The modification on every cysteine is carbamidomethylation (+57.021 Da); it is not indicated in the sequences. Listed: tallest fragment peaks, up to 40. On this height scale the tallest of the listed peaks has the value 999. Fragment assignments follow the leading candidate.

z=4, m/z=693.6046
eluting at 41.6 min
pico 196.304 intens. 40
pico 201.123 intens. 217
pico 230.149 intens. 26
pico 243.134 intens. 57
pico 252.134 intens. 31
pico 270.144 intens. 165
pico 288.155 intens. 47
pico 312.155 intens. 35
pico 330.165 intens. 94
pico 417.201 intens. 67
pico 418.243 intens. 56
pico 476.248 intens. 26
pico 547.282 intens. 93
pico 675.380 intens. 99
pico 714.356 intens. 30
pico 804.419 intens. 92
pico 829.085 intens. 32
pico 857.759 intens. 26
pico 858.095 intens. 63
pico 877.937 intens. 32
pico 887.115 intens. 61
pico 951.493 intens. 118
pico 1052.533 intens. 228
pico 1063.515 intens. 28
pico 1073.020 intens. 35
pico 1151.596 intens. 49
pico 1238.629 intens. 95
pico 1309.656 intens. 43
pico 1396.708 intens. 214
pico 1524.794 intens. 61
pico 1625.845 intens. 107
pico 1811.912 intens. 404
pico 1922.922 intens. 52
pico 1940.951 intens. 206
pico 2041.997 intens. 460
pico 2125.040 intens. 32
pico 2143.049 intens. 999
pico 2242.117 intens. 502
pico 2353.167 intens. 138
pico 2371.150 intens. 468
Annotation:
- b2, 201.12
- internal TK, 230.15
- internal LE, 243.13
- b3-18, 270.14
- b3, 288.16
- internal SLE-18, 312.16
- internal SLE, 330.17
- y4, 418.24
- y8^2+, 476.25
- y5, 547.28
- y6, 675.38
- y7, 804.42
- y24^3+, 857.76
- y24^3+ 13C, 858.10
- y16^2+, 877.94
- y8, 951.49
- y9, 1052.53
- y20-17^2+, 1063.52
- y10, 1151.60
- y11, 1238.63
- y12, 1309.66
- y13, 1396.71
- y14, 1524.79
- y15, 1625.85
- y17, 1811.91
- y18-18, 1922.92
- y18, 1940.95
- y19, 2042.00
- y20-18, 2125.04
- y20, 2143.05
- y21, 2242.12
- y22-18, 2353.17
- y22, 2371.15
Possible peptides: {"ISSLEVTTEGETKSASVTFEKETAAR": 0.99}
Backbone bonds with an ion: 21 of 25
Order not fixed by the main ion series: I1-S2, T23-R26

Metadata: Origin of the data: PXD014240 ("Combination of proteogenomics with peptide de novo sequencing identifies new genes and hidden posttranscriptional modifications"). Source organism: Sordaria macrospora. Conditions of this sample: strain: R19027 (wild type); genotype: wild type; genome: PRJNA391581; material: mycelium; time: 7 days; medium: BMM liquid medium; method: trypsin digestion, pH 8. Enzyme used for proteolysis: trypsin.